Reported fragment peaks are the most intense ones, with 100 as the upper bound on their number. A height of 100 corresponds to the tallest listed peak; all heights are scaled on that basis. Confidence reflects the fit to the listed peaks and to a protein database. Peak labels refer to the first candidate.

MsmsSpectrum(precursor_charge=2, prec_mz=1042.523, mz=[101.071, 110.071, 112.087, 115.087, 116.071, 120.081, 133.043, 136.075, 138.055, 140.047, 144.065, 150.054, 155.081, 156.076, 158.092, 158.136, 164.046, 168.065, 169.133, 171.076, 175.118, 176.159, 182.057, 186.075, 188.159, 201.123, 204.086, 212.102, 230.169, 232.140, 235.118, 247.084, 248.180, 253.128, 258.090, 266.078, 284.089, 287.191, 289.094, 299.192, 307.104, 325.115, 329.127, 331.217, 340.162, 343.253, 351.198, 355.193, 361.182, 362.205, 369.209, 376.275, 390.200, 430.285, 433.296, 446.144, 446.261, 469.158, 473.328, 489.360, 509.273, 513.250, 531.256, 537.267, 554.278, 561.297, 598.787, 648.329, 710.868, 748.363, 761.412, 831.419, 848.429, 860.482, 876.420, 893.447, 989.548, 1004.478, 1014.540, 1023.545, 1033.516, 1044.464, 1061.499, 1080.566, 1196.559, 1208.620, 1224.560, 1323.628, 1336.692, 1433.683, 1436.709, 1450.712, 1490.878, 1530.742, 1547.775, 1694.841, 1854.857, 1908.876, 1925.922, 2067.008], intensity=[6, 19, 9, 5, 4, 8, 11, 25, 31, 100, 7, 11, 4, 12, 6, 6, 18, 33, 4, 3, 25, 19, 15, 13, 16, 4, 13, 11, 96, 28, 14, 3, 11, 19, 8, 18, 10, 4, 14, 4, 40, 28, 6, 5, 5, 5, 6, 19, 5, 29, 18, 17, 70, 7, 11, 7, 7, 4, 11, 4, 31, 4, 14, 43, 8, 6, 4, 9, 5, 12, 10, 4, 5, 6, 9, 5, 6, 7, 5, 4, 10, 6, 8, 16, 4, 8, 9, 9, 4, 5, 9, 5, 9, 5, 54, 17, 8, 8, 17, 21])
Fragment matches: [(230.169, "cleaved tag"), (390.200, "b1+"), (1547.775, "y14+"), (537.267, "b2+"), (509.273, "a2+"), (362.205, "a1+"), (232.140, "y2+"), (175.118, "y1+"), (136.075, "imm(Y)"), (1694.841, "y15+"), (1080.566, "y10+"), (748.363, "b4+"), (133.043, "imm(C(cam))"), (761.412, "y7+"), (1033.516, "prec-H2O++"), (648.329, "y6+"), (1323.628, "b9+"), (876.420, "b5+"), (1224.560, "b8+"), (1436.709, "b10+"), (112.087, "imm(R-NH3)"), (1061.499, "b7+"), (120.081, "imm(F)"), (1208.620, "y11+"), (1004.478, "b6+"), (860.482, "y8+"), (1044.464, "b7-NH3+"), (561.297, "y5+"), (101.071, "imm(Q)"), (158.092, "y1-NH3+"), (1450.712, "y13+"), (340.162, "internal PNQ"), (361.182, "y3+"), (1530.742, "y14-NH3+"), (848.429, "a5+"), (1336.692, "y12+"), (1023.545, "y9+")]
First choice: [TMT6plex]-C[Carbamidomethyl]FPNQQGYVLSSIEGR
Certainty: near certain, 99%
Modified residues: a TMT 6/10/11-plex tag on the N-terminus and carbamidomethylation on C1 | Calculated monoisotopic mass: 2083.0360 Da | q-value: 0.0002 | Protein match: Mitotic checkpoint protein BUB3 (NEMVEDRAFT_v1g226653, A7RYP7) | Location: 189-204 | Protein's organism: Nematostella vectensis

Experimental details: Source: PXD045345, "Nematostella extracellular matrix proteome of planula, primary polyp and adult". The sample comes from Nematostella vectensis. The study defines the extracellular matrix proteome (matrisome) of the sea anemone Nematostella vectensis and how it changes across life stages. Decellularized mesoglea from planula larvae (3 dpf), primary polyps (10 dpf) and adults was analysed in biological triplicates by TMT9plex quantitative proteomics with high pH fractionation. Recorded for this sample: material: decellularized mesoglea (extracellular matrix). The protease used was trypsin. The peptides were measured on Q Exactive.